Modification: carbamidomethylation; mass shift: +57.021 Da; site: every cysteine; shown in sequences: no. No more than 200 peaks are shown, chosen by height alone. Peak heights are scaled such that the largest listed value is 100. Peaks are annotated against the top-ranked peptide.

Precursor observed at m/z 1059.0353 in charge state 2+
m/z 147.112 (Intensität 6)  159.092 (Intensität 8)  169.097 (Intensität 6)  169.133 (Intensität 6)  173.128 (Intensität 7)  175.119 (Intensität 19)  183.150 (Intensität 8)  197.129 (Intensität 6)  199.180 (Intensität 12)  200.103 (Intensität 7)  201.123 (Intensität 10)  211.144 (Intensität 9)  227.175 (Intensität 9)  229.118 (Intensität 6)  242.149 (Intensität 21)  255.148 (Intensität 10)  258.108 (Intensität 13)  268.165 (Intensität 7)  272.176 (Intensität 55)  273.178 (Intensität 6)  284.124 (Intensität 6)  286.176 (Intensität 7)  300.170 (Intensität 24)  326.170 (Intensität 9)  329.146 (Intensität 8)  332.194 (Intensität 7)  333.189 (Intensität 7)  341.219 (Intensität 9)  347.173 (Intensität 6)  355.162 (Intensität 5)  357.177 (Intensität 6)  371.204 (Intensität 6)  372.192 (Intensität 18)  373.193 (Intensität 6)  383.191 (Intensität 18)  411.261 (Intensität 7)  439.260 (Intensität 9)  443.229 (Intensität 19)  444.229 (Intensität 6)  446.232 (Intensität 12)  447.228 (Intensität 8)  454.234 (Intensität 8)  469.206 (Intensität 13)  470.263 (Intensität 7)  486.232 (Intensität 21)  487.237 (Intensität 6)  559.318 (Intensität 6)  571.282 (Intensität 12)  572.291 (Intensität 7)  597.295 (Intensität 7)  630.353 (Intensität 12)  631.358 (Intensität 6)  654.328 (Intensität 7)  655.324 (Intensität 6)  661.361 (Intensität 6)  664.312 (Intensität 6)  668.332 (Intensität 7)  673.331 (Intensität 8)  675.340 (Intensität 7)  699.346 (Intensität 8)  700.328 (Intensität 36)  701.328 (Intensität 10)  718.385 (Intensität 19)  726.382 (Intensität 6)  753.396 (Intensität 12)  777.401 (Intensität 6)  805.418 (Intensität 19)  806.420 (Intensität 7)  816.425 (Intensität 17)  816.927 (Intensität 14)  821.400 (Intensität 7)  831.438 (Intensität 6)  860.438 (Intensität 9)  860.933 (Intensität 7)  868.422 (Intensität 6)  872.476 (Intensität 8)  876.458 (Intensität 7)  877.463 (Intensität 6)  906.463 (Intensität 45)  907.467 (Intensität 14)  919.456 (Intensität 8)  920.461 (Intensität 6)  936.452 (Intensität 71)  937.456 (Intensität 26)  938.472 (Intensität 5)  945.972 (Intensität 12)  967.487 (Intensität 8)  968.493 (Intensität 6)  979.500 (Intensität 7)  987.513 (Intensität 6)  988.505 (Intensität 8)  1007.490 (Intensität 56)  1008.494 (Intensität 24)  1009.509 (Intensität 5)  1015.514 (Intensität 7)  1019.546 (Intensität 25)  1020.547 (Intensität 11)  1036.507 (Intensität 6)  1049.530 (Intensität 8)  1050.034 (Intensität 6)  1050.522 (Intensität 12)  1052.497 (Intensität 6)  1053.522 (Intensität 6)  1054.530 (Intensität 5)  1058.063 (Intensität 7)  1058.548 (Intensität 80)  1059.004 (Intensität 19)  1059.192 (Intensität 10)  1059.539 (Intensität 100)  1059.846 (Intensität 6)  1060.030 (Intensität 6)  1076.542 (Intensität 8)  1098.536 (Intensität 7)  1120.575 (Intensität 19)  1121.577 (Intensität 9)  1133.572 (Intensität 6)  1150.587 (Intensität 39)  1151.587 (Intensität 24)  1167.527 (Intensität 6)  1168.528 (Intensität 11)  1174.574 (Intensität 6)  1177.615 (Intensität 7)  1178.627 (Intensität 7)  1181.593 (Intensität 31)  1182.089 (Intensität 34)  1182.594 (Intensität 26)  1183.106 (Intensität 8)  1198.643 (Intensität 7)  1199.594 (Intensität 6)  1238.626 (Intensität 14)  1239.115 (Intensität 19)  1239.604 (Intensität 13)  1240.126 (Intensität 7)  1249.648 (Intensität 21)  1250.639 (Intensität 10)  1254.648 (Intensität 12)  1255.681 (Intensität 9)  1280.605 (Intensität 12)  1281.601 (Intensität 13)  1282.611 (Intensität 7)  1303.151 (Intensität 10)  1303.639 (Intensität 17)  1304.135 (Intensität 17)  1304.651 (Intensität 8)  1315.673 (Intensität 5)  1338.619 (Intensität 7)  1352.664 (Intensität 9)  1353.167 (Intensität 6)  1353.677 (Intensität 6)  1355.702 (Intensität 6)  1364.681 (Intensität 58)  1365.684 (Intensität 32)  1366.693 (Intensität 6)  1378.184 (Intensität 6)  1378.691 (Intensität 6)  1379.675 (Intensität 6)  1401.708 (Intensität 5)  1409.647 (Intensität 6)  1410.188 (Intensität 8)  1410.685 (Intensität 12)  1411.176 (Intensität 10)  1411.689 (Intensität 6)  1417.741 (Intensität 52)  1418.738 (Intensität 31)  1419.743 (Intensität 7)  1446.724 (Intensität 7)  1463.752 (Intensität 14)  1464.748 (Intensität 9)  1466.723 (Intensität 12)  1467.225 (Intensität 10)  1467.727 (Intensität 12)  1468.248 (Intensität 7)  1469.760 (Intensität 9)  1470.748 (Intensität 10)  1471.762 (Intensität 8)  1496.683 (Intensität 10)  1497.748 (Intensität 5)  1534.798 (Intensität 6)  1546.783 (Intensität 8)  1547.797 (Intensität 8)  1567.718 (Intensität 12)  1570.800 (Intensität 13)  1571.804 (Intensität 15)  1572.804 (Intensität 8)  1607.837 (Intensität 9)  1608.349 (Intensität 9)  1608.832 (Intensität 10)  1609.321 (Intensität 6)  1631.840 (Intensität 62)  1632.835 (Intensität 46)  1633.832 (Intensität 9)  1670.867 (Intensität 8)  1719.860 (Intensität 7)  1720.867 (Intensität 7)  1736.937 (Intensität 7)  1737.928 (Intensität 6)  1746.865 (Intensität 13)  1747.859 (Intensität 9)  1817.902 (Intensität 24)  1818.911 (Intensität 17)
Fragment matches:
ion	m/z
y1	175.119
y3	333.189
y7	661.361
y8	718.385
y9	805.418
y10	906.463
y11	1019.546
y12	1150.587
y13	1249.648
y14	1364.681
y15	1463.752
y16	1534.798
y17	1631.840
y17(2+)	816.425
y18	1746.865
y19	1817.902
b2	300.170
b3	371.204
b4	486.232
b6	654.328
b7	753.396
b8	868.422
b9	967.487
b10	1098.536
y12-NH3	1133.572
y15-NH3	1446.724
a2	272.176
parent-NH3(2+)	1050.522
int(PAV)	268.165
int(ADP)	284.124
int(ADPA)	355.162
int(DPAV)	383.191
imm W	159.092
a2 M+1	273.178
b4 M+1	487.237
y9 M+1	806.420
y17(2+) M+1	816.927
y10 M+1	907.467
b9 M+1	968.493
y11 M+1	1020.547
y12 M+1	1151.587
y14 M+1	1365.684
y14 M+2	1366.693
y15 M+1	1464.748
y17 M+1	1632.835
y17 M+2	1633.832
y18 M+1	1747.859
y19 M+1	1818.911
Top candidate: WIADPAVDVMITSGGTGLTGR (confidence 99%)
Molecular formula: C92H149N25O30S | Calculated mass: 2116.0623 Da | Precursor error: -2.9 ppm | Share of listed intensity explained: 32% | Cleavages seen: 15 of 20 | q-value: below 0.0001 | Observed mass: 2116.056 Da | Residues whose order the peaks leave open: W1-I2, G15-L18, T19-G20

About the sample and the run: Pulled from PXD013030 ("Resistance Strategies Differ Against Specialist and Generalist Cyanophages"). Sample details: organism: Synechococcus; treatment: uninfected. Digestion protease: trypsin. The instrument in this experiment was Q Exactive; ions were fragmented by HCD.